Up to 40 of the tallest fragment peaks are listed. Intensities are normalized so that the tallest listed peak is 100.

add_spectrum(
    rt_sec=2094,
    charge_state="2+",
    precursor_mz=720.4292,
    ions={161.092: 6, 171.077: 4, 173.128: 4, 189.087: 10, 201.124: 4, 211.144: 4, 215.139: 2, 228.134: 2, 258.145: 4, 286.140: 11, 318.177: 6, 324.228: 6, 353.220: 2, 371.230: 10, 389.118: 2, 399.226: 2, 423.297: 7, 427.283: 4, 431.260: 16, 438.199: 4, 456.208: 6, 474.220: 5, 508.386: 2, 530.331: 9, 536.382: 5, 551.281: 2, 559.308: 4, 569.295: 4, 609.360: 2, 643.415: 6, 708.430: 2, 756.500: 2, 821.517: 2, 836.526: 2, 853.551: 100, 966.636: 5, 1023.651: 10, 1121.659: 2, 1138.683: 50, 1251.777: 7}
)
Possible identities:
  TSLN(deam)GIPLLVLGNK (0.99)
Mods: deamidation on N4
Calculated mass: 1438.8395 Da
Precursor mass error: +3.0 ppm
Observed mass: 1438.844 Da
Order not shown by the fragments: T1-S2, G12-K14
Assigned peaks: 161.092 -> a2, 171.077 -> b2-H2O, 173.128 -> internal SL-CO, 189.087 -> b2, 201.124 -> internal SL, 211.144 -> internal IP, 286.140 -> internal LN(deam)G, 318.177 -> y3, 324.228 -> internal IPL, 399.226 -> internal LN(deam)GI, 423.297 -> internal PLLV, 427.283 -> y8++, 431.260 -> y4, 456.208 -> b5-H2O, 474.220 -> b5, 530.331 -> y5, 536.382 -> internal PLLVL, 569.295 -> b6-H2O, 643.415 -> y6, 756.500 -> y7, 836.526 -> y8-NH3, 853.551 -> y8, 966.636 -> y9, 1023.651 -> y10, 1121.659 -> y11-NH3, 1138.683 -> y11, 1251.777 -> y12

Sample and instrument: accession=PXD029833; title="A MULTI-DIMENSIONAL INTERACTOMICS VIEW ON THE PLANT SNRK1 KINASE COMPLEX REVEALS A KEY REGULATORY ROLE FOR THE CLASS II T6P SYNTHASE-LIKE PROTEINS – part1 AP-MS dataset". Source organism: Arabidopsis thaliana. The study maps the protein interaction landscape of the plant SnRK1 kinase complex in Arabidopsis. This part holds affinity purification–mass spectrometry runs of GSrhino-tagged SnRK1 subunits and interactors, expressed in cell cultures or seedlings, with some experiments using DSP cross-linking or digitonin. Cleaved with trypsin.